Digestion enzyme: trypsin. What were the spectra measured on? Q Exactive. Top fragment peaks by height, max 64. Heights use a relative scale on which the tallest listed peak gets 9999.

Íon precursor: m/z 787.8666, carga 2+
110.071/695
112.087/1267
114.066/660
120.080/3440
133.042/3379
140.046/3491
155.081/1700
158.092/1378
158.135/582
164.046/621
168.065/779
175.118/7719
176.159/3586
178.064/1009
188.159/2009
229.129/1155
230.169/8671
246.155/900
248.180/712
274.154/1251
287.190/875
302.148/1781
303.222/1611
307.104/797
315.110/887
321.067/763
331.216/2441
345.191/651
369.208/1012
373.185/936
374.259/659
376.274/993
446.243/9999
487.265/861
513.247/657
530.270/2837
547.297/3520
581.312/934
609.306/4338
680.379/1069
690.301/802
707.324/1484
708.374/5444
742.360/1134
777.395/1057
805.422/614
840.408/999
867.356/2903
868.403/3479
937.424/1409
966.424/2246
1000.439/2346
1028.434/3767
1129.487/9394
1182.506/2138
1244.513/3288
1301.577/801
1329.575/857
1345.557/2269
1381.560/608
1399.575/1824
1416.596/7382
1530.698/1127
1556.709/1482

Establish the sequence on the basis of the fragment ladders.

The neutral mass is 1573.719 Da for the 2+ precursor at m/z 787.8666.

For the y series, read from the C-terminus and start from water plus a proton (19.018):
y1 175.118: +156.100 = R
y2 246.155: +71.037 = A
y ion 547.297: +301.142 = residues not identified by this step
y ion 707.324: +160.027 = C(+57.02)
y ion 867.356: +160.032 = C(+57.02)
y ion 966.424: +99.068 = V
y ion 1129.487: +163.063 = Y
y ion 1244.513: +115.026 = D
Subtracting the last y ion from MH+: 330.21 = T with the terminal +229.16

b series, N-terminal end first, starting from the mass of a proton (1.007):
b1 331.216: +330.209 = T with the terminal +229.16
b2 446.243: +115.027 = D
b3 609.306: +163.063 = Y
b4 708.374: +99.068 = V
b5 868.403: +160.029 = C(+57.02)
b6 1028.434: +160.031 = C(+57.02)
b8 1182.506: +154.072 = tentatively G + P, order unknown
b9 1329.575: +147.069 = F
Step from the final b ion to the whole peptide (MH+ - H2O): 227.14 = tentatively A + R, or L/I + N, or Q + V, order unknown

Putting the steps together: (tmt)-TDYVC(cam)C(cam)[154.072 Da]FAR. This is not a full sequence.

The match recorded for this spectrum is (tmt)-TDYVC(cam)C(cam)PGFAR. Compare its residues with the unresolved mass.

Gap 154.072 -> PG (154.074)
The whole peptide comes to 1573.722 Da, against 1573.719 measured.

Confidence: confident
Identified fragments: 446.243 [b2]; 1129.487 [y9]; 230.169 [whole tag]; 175.118 [y1]; 708.374 [b4]; 609.306 [b3]; 1028.434 [b6]; 547.297 [y5]; 868.403 [b5]; 120.080 [immonium F]; 133.042 [immonium C(cam)]; 1244.513 [y10]; 867.356 [y7]; 530.270 [y5-NH3]; 331.216 [b1]; 1000.439 [a6]; 966.424 [y8]; 1182.506 [b8]; 302.148 [int(PGF)]; 155.081 [int(PG)]; 303.222 [a1]; 707.324 [y6]; 158.092 [y1-NH3]; 112.087 [immonium R-NH3]; 274.154 [y5++]; 229.129 [y2-NH3]; 680.379 [a4]; 840.408 [a5]; 373.185 [int(PGFA)]; 581.312 [a3]; 246.155 [y2]; 315.110 [int(C(cam)PG)]; 1329.575 [b9]; 690.301 [y6-NH3]; 1301.577 [a9]; 321.067 [int(C(cam)C(cam))]